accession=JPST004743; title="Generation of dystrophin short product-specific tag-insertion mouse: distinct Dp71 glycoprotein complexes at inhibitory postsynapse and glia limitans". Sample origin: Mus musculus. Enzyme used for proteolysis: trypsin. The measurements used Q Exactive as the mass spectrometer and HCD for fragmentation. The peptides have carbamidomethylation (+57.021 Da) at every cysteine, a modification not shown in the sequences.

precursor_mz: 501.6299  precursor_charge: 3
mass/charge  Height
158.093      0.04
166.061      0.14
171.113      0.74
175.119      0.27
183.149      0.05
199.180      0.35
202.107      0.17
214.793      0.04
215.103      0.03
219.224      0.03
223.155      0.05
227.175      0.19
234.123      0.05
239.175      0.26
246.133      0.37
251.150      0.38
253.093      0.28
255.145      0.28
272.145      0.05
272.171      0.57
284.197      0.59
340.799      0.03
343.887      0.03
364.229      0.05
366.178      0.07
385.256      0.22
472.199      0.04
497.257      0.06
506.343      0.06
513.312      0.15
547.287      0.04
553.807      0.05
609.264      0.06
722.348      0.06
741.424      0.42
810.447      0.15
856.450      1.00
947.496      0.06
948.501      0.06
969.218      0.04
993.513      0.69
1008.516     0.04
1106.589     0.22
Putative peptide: LGLLLHDS[Formyl]IQIPR
Estimated confidence: fairly confident
Mods: formylation on S8; Monoisotopic mass: 1501.8617 Da; Precursor error: +4.1 ppm; Taxon: Mus musculus; Residues whose order the peaks leave open: L1-G2, S8-I9
Identified fragments:
y1-NH3: 158.093
b2: 171.113
y1: 175.119
internal LL-CO: 199.180
internal LH-CO: 223.155
internal LL: 227.175
internal LH: 251.150
internal HD: 253.093
y2-NH3: 255.145
y2: 272.171
b3: 284.197
internal LHD: 366.178
y3: 385.256
y8++: 497.257
y4: 513.312
y9++: 553.807
y6: 741.424
y7: 856.450
y8: 993.513
y9: 1106.589